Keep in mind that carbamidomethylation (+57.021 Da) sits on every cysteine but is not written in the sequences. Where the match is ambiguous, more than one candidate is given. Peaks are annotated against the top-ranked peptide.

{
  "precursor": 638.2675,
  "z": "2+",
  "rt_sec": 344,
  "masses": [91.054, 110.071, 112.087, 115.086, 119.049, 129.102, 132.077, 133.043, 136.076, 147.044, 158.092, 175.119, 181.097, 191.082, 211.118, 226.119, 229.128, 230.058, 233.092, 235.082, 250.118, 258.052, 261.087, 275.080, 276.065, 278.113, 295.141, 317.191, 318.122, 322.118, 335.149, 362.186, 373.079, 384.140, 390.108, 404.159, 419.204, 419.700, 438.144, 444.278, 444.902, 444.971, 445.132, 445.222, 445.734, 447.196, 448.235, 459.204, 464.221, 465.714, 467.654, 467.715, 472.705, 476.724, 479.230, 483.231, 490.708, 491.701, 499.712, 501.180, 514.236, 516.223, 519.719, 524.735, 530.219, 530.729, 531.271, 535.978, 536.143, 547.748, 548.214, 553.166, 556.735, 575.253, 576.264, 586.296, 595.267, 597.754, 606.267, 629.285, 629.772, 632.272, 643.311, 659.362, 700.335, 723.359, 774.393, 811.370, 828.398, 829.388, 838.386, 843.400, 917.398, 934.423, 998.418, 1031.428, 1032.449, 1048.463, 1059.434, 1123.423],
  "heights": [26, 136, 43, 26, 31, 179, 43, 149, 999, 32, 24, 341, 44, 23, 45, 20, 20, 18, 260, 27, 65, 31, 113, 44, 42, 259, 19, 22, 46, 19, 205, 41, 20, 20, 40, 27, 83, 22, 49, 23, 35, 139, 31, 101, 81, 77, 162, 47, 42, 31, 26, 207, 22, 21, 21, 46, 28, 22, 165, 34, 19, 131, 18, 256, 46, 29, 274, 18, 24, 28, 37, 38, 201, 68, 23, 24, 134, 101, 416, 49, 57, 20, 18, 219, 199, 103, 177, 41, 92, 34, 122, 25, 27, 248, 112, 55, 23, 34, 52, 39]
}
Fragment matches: y1 = 175.119, y2 = 335.149, y3 = 448.235, y4 = 595.267, y5 = 723.359, y5++ = 362.186, y6 = 838.386, y6++ = 419.700, y7 = 998.418, y7++ = 499.712, y8++ = 556.735, b2 = 278.113, b3 = 438.144, b4 = 553.166, y1-NH3 = 158.092, y2-NH3 = 318.122, y4-CH4SO = 531.271, y5-CH4SO = 659.362, y6-CH4SO = 774.393, y7-CH4SO = 934.423, y7-CH4SO++ = 467.715, y7-H2O++ = 490.708, y8-CH4SO = 1048.463, y8-CH4SO++ = 524.735, y8-NH3++ = 548.214, b2-NH3 = 261.087, b4-NH3 = 536.143, a2 = 250.118, precursor-CH4SO++ = 606.267, NCD internal = 390.108, CDK internal = 404.159, immonium R-NH3 = 112.087, immonium C(cam) = 133.043, immonium Y = 136.076
Top candidate: YNCDKM(+15.99)ICR (secure)
Elemental formula: C50H82N16O17S3 | Theoretical neutral mass: 1274.5206 Da | Matched intensity: 62% | Bonds covered: 8 of 8 | Source protein: Ubiquitin-ribosomal protein eL40 fusion protein (UBA52, P62987) | Stretches of unproven order: none

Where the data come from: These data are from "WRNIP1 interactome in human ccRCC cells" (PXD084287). Derived from Homo sapiens. Conditions of this sample: strain: 786-O; material: cell lysate immunoprecipitate; health: clear cell renal cell carcinoma; treatment: MG132; time: 6 h; extract: anti-WRNIP1 immunoprecipitation. The protein sample was treated with trypsin for digestion. Precursors were fragmented using HCD; instrument: Q Exactive HF.